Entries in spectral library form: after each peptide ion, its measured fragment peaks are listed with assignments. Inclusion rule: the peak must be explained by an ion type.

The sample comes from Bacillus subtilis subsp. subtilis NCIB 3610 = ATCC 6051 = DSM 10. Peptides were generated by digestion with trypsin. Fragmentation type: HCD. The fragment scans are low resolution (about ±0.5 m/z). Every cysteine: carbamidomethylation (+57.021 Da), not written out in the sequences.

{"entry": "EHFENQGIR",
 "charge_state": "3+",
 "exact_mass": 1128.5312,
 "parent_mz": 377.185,
 "ms2": [[249.10,66.8,"b2-H2O"],[267.13,49.1,"b2"],[288.26,81.8,"y2"],[345.23,100.0,"y3"],[359.16,65.4,"y6(2+)"],[414.22,33.5,"b3"],[473.23,12.5,"y4"]]}
Assignment confidence: 99%

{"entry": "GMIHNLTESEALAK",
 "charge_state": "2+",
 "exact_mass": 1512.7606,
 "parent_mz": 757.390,
 "ms2": [[218.16,71.3,"y2"],[284.12,11.6,"b3-H2O"],[331.18,35.2,"y3"],[402.29,42.2,"y4"],[411.20,42.5,"a4"],[439.20,48.8,"b4"],[440.17,10.7,"b4+i"],[525.12,12.3,"a5"],[531.20,45.0,"y5"],[536.20,11.5,"b5-NH3"],[553.20,29.2,"b5"],[554.21,10.8,"b5+i"],[606.93,100.0,"y11(2+)"],[618.29,19.4,"y6"],[649.19,8.8,"b6-NH3"],[663.29,10.8,"y12(2+)"],[666.19,29.5,"b6"],[667.24,7.9,"b6+i"],[684.20,7.7,"b13(2+)"],[747.30,11.5,"y7"],[767.30,9.0,"b7"],[848.35,38.0,"y8"],[849.43,11.0,"y8+i"],[896.37,18.4,"b8"],[961.47,39.4,"y9"],[983.31,8.1,"b9"],[1058.50,8.5,"y10-NH3"],[1075.52,49.5,"y10"],[1076.48,25.3,"y10+i"],[1094.39,10.9,"b10-H2O"],[1112.43,18.2,"b10"],[1183.49,39.6,"b11"],[1184.48,20.6,"b11+i"]]}
Assignment confidence: 99%

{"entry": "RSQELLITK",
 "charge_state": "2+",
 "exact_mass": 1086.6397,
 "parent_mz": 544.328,
 "ms2": [[227.04,4.9,"b2-NH3"],[230.22,21.4,"y2-H2O"],[248.21,70.7,"y2"],[285.20,12.4,"y5-H2O(2+)"],[307.75,8.7,"b5(2+)"],[361.26,13.9,"y3"],[364.36,8.7,"b6(2+)"],[372.24,5.0,"b3"],[484.24,4.6,"b4-NH3"],[501.33,38.0,"b4"],[597.16,4.5,"b5-NH3"],[614.23,48.5,"b5"],[615.37,7.3,"b5+i"],[699.34,26.3,"y6-NH3 or a6"],[727.28,100.0,"b6"],[728.36,27.6,"b6+i"],[823.36,3.9,"b7-NH3"],[840.44,59.4,"b7"],[841.42,17.8,"b7+i"],[913.48,9.4,"y8-H2O or a8"],[923.45,5.1,"b8-H2O"],[941.45,15.5,"b8"],[942.43,6.0,"b8+i"]]}
Assignment confidence: 99%

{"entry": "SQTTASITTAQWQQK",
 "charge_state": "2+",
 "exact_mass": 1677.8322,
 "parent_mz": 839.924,
 "ms2": [[216.14,100.0,"b2"],[257.23,23.0,"y2-H2O"],[298.99,18.2,"b3-H2O"],[317.21,37.0,"b3"],[385.19,17.1,"y3-H2O"],[400.29,34.1,"b4-H2O"],[403.31,20.2,"y3"],[418.19,16.9,"b4"],[471.12,17.9,"b5-H2O"],[558.25,13.5,"b6-H2O"],[589.17,58.2,"y4"],[590.16,17.6,"y4+i"],[700.33,12.0,"y5-NH3"],[717.33,24.3,"y5"],[788.17,40.7,"y6"],[889.29,29.4,"y7"],[990.66,90.0,"y8"],[1103.47,21.4,"y9"],[1190.66,71.5,"y10"],[1191.61,26.2,"y10+i"]]}
Assignment confidence: 99%